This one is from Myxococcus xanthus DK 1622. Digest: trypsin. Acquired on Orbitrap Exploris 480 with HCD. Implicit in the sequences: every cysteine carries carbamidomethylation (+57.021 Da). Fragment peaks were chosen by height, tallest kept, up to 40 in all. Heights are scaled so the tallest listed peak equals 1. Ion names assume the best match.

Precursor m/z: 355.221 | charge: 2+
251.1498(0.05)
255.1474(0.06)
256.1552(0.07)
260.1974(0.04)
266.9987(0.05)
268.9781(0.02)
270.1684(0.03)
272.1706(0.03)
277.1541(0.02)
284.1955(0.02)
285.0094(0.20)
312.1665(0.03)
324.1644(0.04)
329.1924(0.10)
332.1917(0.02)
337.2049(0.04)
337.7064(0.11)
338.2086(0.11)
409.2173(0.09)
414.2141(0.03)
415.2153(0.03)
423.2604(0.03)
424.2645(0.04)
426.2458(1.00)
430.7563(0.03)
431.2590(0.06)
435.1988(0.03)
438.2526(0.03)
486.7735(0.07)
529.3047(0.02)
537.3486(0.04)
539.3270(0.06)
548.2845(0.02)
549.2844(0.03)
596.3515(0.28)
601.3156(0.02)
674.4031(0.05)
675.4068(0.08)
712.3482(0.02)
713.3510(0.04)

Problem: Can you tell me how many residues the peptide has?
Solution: 7 residues long.

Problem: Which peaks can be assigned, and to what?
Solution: 272.1706 [y2 +PR] | 329.1924 [y3 +G] | 426.2458 [y4 +P] | 539.3270 [y5 +L] | 270.1684 [y5++] | 596.3515 [y6 +G] | 284.1955 [b3 +LGL] | 255.1474 [y2-NH3] | 312.1665 [y3-NH3] | 409.2173 [y4-NH3]

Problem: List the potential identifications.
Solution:
* LGLPGPR, 0.99